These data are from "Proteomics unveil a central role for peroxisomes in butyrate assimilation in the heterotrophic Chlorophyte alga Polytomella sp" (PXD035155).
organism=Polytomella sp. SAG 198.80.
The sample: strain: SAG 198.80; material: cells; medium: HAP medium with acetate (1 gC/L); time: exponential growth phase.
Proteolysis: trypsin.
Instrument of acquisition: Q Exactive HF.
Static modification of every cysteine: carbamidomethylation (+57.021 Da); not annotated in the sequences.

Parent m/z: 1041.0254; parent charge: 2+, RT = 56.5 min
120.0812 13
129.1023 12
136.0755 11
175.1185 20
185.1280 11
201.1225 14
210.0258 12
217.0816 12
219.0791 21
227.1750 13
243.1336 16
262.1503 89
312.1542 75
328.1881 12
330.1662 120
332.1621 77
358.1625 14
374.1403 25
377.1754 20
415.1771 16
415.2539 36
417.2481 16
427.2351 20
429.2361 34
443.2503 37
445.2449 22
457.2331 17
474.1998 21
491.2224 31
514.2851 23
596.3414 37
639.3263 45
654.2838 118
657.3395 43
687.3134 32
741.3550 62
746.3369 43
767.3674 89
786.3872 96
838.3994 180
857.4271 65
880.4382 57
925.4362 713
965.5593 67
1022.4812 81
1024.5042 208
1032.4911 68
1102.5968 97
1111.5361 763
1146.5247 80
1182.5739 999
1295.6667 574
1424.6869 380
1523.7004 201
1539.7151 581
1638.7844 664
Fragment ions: 175.1185 = y(1) +R; 262.1503 = y(2) +S; 377.1754 = y(3) +D; 491.2224 = y(4) +N; 654.2838 = y(5) +Y; 767.3674 = y(6) +L; 838.3994 = y(7) +A; 925.4362 = y(8) +S; 1024.5042 = y(9) +V; 1111.5361 = y(10) +S; 1182.5739 = y(11) +A; 1295.6667 = y(12) +L; 1424.6869 = y(13) +E; 1539.7151 = y(14) +D; 1638.7844 = y(15) +V; 201.1225 = b(2) +IS; 330.1662 = b(3) +E; 443.2503 = b(4) +I; 657.3395 = b(6) +VD; 786.3872 = b(7) +E; 474.1998 = y(4)-NH3; 312.1542 = b(3)-H2O; 639.3263 = b(6)-H2O; 415.2539 = a(4); 185.1280 = internal-LA; 217.0816 = internal-SE; 243.1336 = internal-EI; 328.1881 = internal-IVD; 358.1625 = internal-DEL; 429.2361 = internal-SEIV; 136.0755 = imm(Y)
Possible identities:
* ISEIVDELASVSALYNDSR (prob. 0.99)
Chemical formula: C89H145N23O34
Matched intensity: 84%
Bonds covered: 17 of 18
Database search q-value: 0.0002
Neutral mass: 2080.036 Da
Order not shown by the fragments: I1-S2